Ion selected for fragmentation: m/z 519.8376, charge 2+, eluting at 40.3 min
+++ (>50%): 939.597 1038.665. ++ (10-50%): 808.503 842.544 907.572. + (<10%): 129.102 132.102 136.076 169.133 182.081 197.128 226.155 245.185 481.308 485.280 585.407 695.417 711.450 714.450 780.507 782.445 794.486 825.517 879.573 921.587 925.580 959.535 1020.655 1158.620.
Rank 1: VPKERLALL
Match confidence: 95%
Alternatives: none
Modified residues: none
Chemical formula: C48H87N13O12
Intensity explained: 86%
From protein: Midnolin (MIDN, Q504T8)
Residues: 66-74
Assignments: 132.102 y1; 169.133 a2; 197.128 b2; 226.155 PK internal; 245.185 y2; 585.407 y5; 695.417 PKERLA internal; 714.450 y6; 794.486 b7; 825.517 y7-NH3; 842.544 y7; 879.573 a8; 907.572 b8; 921.587 y8-H2O; 939.597 y8; 1038.665 parent

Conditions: The sample analysed here came from Homo sapiens. Experimental condition: strain: C8166; material: T cell line cells; treatment: uninfected; extract: HLA class I-bound peptides (W6/32 immunoprecipitation). No enzymatic digestion preceded the measurement of these peptides. Acquisition instrument: Orbitrap Fusion Lumos.